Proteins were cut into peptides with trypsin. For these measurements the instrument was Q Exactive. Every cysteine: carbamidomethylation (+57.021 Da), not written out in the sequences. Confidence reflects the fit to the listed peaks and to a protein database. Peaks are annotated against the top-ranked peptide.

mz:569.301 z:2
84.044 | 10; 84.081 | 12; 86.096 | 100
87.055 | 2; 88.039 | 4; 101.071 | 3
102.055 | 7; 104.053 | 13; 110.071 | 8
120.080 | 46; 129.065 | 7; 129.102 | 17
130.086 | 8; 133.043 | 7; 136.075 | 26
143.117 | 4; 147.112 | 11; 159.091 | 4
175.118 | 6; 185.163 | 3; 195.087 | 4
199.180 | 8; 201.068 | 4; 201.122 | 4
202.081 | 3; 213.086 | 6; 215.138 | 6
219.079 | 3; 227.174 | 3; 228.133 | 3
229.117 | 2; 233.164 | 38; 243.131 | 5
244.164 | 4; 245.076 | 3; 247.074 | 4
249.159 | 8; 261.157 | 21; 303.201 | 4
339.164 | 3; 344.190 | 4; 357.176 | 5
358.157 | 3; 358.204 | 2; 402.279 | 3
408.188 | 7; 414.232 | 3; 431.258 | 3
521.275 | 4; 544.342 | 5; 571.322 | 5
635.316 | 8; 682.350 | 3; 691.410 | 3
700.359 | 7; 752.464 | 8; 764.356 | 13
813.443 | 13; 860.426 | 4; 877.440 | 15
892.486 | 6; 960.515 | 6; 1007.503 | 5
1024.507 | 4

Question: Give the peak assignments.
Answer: y_1 147.112 | y_3 408.188 | y_4 521.275 | y_5 635.316 | y_6 764.356 | y_8 1024.507 | b_2 261.157 | b_7 877.440 | y_1-H2O 129.102 | y_1-NH3 130.086 | y_3-CH4SO 344.190 | y_6-CH4SO 700.359 | y_7-CH4SO 813.443 | y_8-CH4SO 960.515 | b_7-NH3 860.426 | a_2 233.164 | int(IE-CO) 215.138 | int(NL) 228.133 | int(IE) 243.131 | int(IEN-H2O) 339.164 | int(IEN) 357.176 | imm(E-H2O) 84.044 | imm(K-NH3) 84.081 | imm(L/I) 86.096 | imm(N) 87.055 | imm(E) 102.055 | imm(M) 104.053 | imm(F) 120.080

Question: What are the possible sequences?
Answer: IFIENLM(ox)NK - 0.99

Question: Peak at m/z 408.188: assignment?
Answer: m/z 408.188 is labelled y_3, which refers to the last 3 residues (MNK), charge 1+.

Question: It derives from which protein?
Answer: E3 ubiquitin-protein ligase CBL (MEDL_9539, A0A8S3QIL2), residues 95 to 103.

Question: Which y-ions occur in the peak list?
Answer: y1, y3, y4, y5, y6 and y8.

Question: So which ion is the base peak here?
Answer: The identity of the m/z 86.096 peak is imm(L/I): the immonium ion of leucine or isoleucine.